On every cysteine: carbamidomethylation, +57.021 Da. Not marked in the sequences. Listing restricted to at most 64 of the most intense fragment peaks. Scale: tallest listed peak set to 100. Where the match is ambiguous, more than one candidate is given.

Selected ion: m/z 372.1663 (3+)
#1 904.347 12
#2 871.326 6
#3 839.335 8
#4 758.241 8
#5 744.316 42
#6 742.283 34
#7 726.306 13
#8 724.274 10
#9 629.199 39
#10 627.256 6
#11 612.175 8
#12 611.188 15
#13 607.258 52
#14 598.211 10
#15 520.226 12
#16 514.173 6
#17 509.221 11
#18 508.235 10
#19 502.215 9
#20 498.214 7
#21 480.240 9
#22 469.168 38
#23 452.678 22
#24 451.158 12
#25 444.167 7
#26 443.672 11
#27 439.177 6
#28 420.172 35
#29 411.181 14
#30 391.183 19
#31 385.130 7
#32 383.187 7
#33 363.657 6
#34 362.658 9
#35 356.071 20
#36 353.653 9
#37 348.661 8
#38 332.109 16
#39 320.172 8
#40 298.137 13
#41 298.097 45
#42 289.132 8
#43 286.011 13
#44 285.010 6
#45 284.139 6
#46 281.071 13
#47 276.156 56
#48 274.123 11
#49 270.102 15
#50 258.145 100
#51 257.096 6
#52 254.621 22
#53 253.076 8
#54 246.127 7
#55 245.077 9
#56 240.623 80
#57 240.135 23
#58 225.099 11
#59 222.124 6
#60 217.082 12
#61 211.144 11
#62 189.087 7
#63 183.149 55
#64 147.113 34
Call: PLCHSEDEK - 99%
PTMs: only the fixed ones; Molecular formula: C45H71N13O18S; Calculated monoisotopic mass: 1113.4761 Da; Bonds covered: 8 of 8; Neutral mass: 1113.477 Da
Fragment ions:
#1 904.347 12 [y7]
#2 871.326 6 [unassigned]
#3 839.335 8 [b7]
#4 758.241 8 [unassigned]
#5 744.316 42 [y6]
#6 742.283 34 [unassigned]
#7 726.306 13 [y6-H2O]
#8 724.274 10 [unassigned]
#9 629.199 39 [unassigned]
#10 627.256 6 [unassigned]
#11 612.175 8 [unassigned]
#12 611.188 15 [unassigned]
#13 607.258 52 [y5]
#14 598.211 10 [unassigned]
#15 520.226 12 [y4]
#16 514.173 6 [int CHSE]
#17 509.221 11 [y8++]
#18 508.235 10 [b4]
#19 502.215 9 [y4-H2O]
#20 498.214 7 [int LCHS]
#21 480.240 9 [a4]
#22 469.168 38 [int HSED]
#23 452.678 22 [y7++]
#24 451.158 12 [unassigned]
#25 444.167 7 [y7-NH3++]
#26 443.672 11 [y7-H2O++]
#27 439.177 6 [unassigned]
#28 420.172 35 [b7++]
#29 411.181 14 [int LCH]
#30 391.183 19 [y3]
#31 385.130 7 [int CHS]
#32 383.187 7 [unassigned]
#33 363.657 6 [y6-H2O++]
#34 362.658 9 [b6++]
#35 356.071 20 [unassigned]
#36 353.653 9 [b6-H2O++]
#37 348.661 8 [unassigned]
#38 332.109 16 [int SED]
#39 320.172 8 [unassigned]
#40 298.137 13 [b5++]
#41 298.097 45 [int CH]
#42 289.132 8 [b5-H2O++]
#43 286.011 13 [unassigned]
#44 285.010 6 [unassigned]
#45 284.139 6 [unassigned]
#46 281.071 13 [unassigned]
#47 276.156 56 [y2]
#48 274.123 11 [int LC]
#49 270.102 15 [int CH-CO]
#50 258.145 100 [y2-H2O]
#51 257.096 6 [unassigned]
#52 254.621 22 [b4++]
#53 253.076 8 [unassigned]
#54 246.127 7 [int LC-CO]
#55 245.077 9 [int ED]
#56 240.623 80 [unassigned]
#57 240.135 23 [unassigned]
#58 225.099 11 [int HS]
#59 222.124 6 [unassigned]
#60 217.082 12 [int SE]
#61 211.144 11 [b2]
#62 189.087 7 [int SE-CO]
#63 183.149 55 [a2]
#64 147.113 34 [y1]

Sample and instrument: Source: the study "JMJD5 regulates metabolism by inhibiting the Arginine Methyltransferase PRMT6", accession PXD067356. The study's record names Homo sapiens and Mus musculus. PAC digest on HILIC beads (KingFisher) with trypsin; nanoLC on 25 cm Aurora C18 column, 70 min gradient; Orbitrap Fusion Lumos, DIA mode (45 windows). The sample: genotype: JMJD5 wild type. Digested with trypsin. Instrument: Orbitrap Fusion Lumos (fragmentation by HCD).